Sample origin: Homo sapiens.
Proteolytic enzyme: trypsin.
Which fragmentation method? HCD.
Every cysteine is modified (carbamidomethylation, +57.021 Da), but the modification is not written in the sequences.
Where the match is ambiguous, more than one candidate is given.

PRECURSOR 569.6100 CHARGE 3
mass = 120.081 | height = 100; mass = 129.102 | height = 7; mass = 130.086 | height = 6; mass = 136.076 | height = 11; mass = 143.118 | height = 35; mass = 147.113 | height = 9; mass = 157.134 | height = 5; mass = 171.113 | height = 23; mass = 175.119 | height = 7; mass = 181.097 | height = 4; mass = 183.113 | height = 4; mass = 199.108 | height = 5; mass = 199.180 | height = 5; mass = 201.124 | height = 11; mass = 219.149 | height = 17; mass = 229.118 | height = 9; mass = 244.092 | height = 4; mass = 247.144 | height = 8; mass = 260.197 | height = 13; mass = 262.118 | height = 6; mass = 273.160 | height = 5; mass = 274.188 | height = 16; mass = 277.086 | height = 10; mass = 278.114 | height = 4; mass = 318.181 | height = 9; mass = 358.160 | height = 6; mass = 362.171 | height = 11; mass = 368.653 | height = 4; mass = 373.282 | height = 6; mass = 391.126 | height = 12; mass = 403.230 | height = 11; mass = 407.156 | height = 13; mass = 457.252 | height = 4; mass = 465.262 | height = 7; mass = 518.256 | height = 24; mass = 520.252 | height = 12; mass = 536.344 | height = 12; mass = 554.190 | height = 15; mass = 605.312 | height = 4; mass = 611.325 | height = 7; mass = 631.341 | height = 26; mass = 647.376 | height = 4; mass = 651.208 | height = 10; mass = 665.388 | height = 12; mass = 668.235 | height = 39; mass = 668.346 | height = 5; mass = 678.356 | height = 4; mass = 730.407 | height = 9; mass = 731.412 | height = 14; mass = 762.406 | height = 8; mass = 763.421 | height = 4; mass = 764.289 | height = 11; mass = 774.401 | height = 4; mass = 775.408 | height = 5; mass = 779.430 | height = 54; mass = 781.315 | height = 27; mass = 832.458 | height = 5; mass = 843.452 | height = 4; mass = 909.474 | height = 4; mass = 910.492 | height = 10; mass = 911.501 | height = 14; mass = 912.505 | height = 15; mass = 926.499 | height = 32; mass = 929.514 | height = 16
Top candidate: M(+15.99)ENYNIFNEYILK
Match confidence: firm, 99%
Modifications: oxidation on M1; Chemical formula: C78H115N17O24S; Error: +3.5 ppm; Share of listed intensity explained: 53%; From protein: Thyrotropin-releasing hormone-degrading ectoenzyme (TRHDE, Q9UKU6); Location: 816-828; Protein's organism: Homo sapiens; Observed mass: 1705.808 Da; Order taken from the database: M1-E2
Fragment annotation: immonium F at 120.081; y6 at 779.430; b5 at 668.235; y7 at 926.499; b6 at 781.315; b4 at 554.190; internal ENY at 407.156; y2 at 260.197; y5 at 665.388; b3 at 391.126; y4 at 536.344; immonium Y at 136.076; b6-NH3 at 764.289; b2 at 277.086; b5-NH3 at 651.208; y1 at 147.113; y6-NH3 at 762.406; y1-H2O at 129.102; y3 at 373.282; internal FN at 262.118; y1-NH3 at 130.086; internal EN at 244.092; internal NY at 278.114; y7-NH3 at 909.474; y5-H2O at 647.376